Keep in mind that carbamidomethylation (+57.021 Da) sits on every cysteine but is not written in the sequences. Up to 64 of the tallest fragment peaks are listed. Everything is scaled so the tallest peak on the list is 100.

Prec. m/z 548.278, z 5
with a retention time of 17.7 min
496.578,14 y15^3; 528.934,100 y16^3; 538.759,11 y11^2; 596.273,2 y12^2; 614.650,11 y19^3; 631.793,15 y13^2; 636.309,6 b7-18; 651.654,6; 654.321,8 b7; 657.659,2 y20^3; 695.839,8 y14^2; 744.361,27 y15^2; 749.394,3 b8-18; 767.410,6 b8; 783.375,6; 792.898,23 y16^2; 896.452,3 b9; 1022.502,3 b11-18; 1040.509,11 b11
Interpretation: IGTHGTSLESGIPPKADGSEGRPSSSGR, 0.90
Elemental formula: C112H185N37O43
Monoisotopic mass: 2736.3427 Da
Explained intensity: 96%
Bond coverage: 10 of 27
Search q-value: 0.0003
Protein match: Brefeldin A-inhibited guanine nucleotide-exchange protein 5 (BIG5, F4IXW2)
Location: 1442-1469
Precursor neutral mass: 2736.354 Da
Residues whose order the peaks leave open: I1-S7, S10-G11, G18-R28

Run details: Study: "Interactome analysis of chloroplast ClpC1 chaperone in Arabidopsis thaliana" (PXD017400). organism=Arabidopsis thaliana. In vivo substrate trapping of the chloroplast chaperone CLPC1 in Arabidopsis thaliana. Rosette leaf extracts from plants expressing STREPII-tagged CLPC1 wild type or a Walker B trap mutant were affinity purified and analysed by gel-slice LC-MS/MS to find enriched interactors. Recorded for this sample: material: rosette leaf, StrepTactin affinity eluate. The protein sample was treated with trypsin for digestion. Which instrument? Q Exactive.